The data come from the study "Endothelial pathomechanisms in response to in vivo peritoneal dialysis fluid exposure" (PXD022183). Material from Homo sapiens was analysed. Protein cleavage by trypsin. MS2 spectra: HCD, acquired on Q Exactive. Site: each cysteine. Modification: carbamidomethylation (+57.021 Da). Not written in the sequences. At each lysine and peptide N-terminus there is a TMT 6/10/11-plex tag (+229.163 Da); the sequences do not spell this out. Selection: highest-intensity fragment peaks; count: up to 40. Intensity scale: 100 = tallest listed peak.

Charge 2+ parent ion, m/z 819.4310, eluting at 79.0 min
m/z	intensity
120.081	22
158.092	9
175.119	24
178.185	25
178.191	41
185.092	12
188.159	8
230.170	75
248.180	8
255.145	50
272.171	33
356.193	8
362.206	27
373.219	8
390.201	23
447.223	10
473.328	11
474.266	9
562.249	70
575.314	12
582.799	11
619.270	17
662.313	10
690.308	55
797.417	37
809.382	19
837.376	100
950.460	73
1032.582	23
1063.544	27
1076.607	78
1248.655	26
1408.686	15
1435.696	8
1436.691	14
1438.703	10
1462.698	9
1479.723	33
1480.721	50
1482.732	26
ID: CGDGAFLLTTTPR - 99%
Chemical formula: C68[13C]4H117N18[15N]O22S | Calculated monoisotopic mass: 1636.8446 Da | Share of listed intensity explained: 70% | Backbone bonds with an ion: 12 of 12 | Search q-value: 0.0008 | Protein match: Paraspeckle component 1 (PSPC1, Q8WXF1) | Position in protein: 216-228 | Protein's organism: Homo sapiens
Fragment annotation: 175.119 (y1) | 272.171 (y2) | 373.219 (y3) | 474.266 (y4) | 575.314 (y5) | 1076.607 (y10) | 1248.655 (y12) | 390.201 (b1) | 447.223 (b2) | 562.249 (b3) | 619.270 (b4) | 690.308 (b5) | 837.376 (b6) | 950.460 (b7) | 1063.544 (b8) | 158.092 (y1-NH3) | 255.145 (y2-NH3) | 356.193 (y3-NH3) | 362.206 (a1) | 662.313 (a5) | 809.382 (a6) | 120.081 (imm. F) | 230.170 (tag ion)